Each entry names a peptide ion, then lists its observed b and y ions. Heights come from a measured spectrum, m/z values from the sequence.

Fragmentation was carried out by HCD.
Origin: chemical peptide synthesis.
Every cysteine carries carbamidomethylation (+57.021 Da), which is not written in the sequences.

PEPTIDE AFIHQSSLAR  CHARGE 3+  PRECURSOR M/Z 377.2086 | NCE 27
175.119, 90 (y1)
219.113, 90 (b2)
246.156, 110 (y2)
359.240, 110 (y3)
399.714, 1000 (y7^2)
446.272, 110 (y4)
456.257, 330 (y8^2)
469.256, 20 (b4)
529.791, 160 (y9^2)
533.304, 320 (y5)
597.314, 10 (b5)
661.363, 710 (y6)
798.422, 140 (y7)

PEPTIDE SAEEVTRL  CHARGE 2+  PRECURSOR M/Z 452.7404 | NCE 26
132.102, 50 (y1)
159.076, 610 (b2)
244.663, 50 (y4^2)
288.119, 150 (b3)
288.203, 130 (y2)
373.706, 70 (y6^2)
387.193, 20 (b7^2)
389.251, 420 (y3)
409.224, 30 (y7^2)
417.162, 110 (b4)
488.319, 520 (y4)
516.230, 20 (b5)
617.362, 720 (y5)
746.404, 1000 (y6)
773.379, 30 (b7)
817.441, 50 (y7)

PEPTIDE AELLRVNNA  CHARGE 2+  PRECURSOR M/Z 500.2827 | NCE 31
201.087, 820 (b2)
204.098, 100 (y2)
314.171, 170 (b3)
318.141, 20 (y3)
400.243, 10 (y7^2)
417.209, 20 (y4)
573.310, 230 (y5)
583.356, 140 (b5)
682.425, 80 (b6)
686.394, 540 (y6)
796.468, 230 (b7)
799.478, 1000 (y7)
910.510, 80 (b8)
928.521, 60 (y8)

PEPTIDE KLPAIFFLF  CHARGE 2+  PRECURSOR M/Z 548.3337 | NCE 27
166.086, 910 (y1)
242.186, 50 (b2)
279.170, 510 (y2)
335.718, 40 (b6^2)
409.252, 80 (b7^2)
426.239, 40 (y3)
465.794, 30 (b8^2)
523.360, 230 (b5)
573.307, 50 (y4)
670.429, 510 (b6)
817.497, 1000 (b7)
854.481, 80 (y7)
930.581, 570 (b8)

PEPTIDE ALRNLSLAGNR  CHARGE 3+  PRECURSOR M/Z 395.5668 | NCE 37
175.119, 280 (y1)
185.128, 60 (b2)
228.140, 30 (b4^2)
289.162, 40 (y2)
328.198, 10 (b6^2)
341.230, 180 (b3)
346.183, 490 (y3)
417.220, 1000 (y4)
455.272, 350 (b4)
500.786, 30 (y9^2)
530.305, 380 (y5)
557.328, 10 (y10^2)
568.357, 150 (b5)
617.337, 110 (y6)
655.389, 260 (b6)
768.473, 30 (b7)

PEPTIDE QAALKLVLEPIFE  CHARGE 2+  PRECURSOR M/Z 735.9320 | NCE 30
148.060, 140 (y1)
200.103, 100 (b2)
271.140, 60 (b3)
295.129, 1000 (y2)
384.224, 60 (b4)
483.803, 50 (b9^2)
505.266, 440 (y4)
532.329, 210 (b10^2)
625.403, 60 (b6)
724.472, 120 (b7)
837.556, 100 (b8)
966.598, 220 (b9)
1176.735, 180 (b11)

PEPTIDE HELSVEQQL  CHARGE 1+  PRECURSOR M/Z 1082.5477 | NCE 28
267.109, 450 (b2)
380.193, 410 (b3)
467.225, 250 (b4)
566.293, 410 (b5)
695.336, 1000 (b6)
816.446, 140 (y7)
823.394, 800 (b7)
951.453, 860 (b8)